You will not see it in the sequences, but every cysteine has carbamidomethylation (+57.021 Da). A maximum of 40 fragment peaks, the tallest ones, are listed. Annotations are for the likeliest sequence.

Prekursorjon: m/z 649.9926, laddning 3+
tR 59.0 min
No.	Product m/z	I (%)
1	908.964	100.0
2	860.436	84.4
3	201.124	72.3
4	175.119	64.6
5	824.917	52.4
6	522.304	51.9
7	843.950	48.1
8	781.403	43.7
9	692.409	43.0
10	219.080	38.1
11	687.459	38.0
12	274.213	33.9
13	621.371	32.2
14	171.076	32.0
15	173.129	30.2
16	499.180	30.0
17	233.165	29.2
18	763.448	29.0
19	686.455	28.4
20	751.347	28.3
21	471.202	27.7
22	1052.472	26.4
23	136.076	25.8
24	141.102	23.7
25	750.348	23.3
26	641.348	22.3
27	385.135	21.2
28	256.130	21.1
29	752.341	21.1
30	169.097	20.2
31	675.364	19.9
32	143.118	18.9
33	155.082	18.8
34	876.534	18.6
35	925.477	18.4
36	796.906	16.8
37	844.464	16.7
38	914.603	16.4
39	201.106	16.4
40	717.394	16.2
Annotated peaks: y1 = 175.119; y4 = 522.304; y5 = 621.371; y6 = 692.409; y7 = 763.448; y8 = 876.534; y12(2+) = 675.364; y14(2+) = 781.403; y15(2+) = 824.917; y16(2+) = 860.436; y17(2+) = 908.964; a2 = 201.106; int(PA-CO) = 141.102; int(PA) = 169.097; int(PAS) = 256.130; immonium Y = 136.076
Potential peptides:
* MPASPDRDSDLAAVYLAR: 99%
Modifications: none
Formula: C83H134N24O28S
Theoretical neutral mass: 1946.9520 Da
Precursor error: +2.0 ppm
Explained intensity: 49%
Bond coverage: 11 of 17
Protein: Tetratricopeptide repeat protein (MXAN_0945, Q1DDR7)
Residues: 116-133
Taxon: Myxococcus xanthus

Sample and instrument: Derived from Myxococcus xanthus DK 1622. The sample: strain: DK1622 derivative. Enzymatic digestion was performed using trypsin. Instrument used: Q Exactive.